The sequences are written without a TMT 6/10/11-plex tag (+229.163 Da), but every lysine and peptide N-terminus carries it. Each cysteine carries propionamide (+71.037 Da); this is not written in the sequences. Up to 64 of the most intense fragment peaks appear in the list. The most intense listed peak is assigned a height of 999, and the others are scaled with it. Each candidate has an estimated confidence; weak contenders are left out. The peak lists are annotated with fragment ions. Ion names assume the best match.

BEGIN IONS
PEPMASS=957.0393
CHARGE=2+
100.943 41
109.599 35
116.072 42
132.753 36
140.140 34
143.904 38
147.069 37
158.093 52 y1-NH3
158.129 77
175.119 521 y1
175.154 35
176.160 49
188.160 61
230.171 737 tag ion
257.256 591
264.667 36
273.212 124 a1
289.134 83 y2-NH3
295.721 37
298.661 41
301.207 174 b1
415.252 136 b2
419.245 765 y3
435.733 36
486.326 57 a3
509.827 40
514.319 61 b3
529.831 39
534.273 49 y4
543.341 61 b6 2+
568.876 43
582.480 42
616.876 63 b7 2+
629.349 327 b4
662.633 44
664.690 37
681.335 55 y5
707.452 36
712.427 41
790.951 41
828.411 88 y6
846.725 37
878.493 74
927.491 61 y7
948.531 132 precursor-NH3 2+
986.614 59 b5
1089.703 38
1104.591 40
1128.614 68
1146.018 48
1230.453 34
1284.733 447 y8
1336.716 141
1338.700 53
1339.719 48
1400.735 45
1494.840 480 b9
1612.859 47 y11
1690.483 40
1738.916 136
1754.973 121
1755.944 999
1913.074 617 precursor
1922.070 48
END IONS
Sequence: ANVDKVFFDLMR, probability 0.99
Chemical formula: C82[13C]8H143N19[15N]2O22S; Explained intensity: 59%; Backbone bonds with an ion: 10 of 11; Measured neutral mass: 1912.064 Da; Stretches of unproven order: L10-M11

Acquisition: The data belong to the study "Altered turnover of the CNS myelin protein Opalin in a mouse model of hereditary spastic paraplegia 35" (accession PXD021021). The sample is from Mus musculus. The study asks how loss of fatty acid 2-hydroxylase (FA2H), the cause of spastic paraplegia 35, changes the protein make-up of central nervous system myelin. Brain myelin from wild-type and FA2H knockout mice aged 6, 13 and 17 months was compared by TMT-labelled quantitative proteomics. Myelin purified from brain by sucrose gradient; acetone precipitation, DTT reduction, acrylamide alkylation, trypsin digestion, TMTsixplex labelling, OFFGEL fractionation (12 fractions), StageTip desalting; Easy-nLC C18 60 min gradient, Orbitrap Velos HCD top10. Experimental condition: material: brain myelin; mixed conditions: wild type and FA2H knockout at 6, 13 and 17 months. The protein sample was treated with trypsin for digestion. Which instrument? LTQ Orbitrap Velos. Multiply charged fragments may be listed at their singly charged m/z, since the data were charge-deconvoluted.